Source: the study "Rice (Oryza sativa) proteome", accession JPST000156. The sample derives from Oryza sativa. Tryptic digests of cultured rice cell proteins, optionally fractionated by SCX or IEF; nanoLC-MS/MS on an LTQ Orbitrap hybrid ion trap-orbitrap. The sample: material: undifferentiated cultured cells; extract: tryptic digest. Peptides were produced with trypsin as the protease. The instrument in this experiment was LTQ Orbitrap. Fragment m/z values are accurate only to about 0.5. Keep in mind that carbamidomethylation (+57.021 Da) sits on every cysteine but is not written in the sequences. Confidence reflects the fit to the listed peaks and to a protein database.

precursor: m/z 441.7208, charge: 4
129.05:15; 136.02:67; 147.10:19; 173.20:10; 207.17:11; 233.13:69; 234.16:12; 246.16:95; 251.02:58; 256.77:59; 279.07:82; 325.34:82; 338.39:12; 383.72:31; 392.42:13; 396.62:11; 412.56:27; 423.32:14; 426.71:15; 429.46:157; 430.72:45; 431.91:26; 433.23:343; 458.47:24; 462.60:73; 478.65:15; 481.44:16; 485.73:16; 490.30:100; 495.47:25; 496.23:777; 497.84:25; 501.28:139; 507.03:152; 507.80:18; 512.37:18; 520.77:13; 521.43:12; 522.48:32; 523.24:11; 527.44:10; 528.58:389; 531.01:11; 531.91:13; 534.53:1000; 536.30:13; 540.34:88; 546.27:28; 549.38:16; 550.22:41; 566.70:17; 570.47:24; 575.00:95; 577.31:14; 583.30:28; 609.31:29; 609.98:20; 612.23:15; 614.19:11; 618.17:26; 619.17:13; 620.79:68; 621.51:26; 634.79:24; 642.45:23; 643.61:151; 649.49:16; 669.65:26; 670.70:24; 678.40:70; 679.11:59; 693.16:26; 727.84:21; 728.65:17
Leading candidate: YDTVHGQWKHHEVK
ID confidence: firm
Modified residues: none | Calculated mass: 1762.8540 Da | Explained intensity: 53% | Residues whose order the peaks leave open: T3-V4, Q7-K9, H10-E12
Matched peaks: 246.16 = y2 +VK, 325.34 = y5++ +HHE, 546.27 = y8++ +QWK, 575.00 = y9++ +G, 643.61 = y10++ +H, 429.46 = y10+++, 496.23 = y12+++ +TV, 534.53 = y13+++ +D, 279.07 = b2 +YD, 507.03 = b12+++, 540.34 = b13+++ +V, 251.02 = a2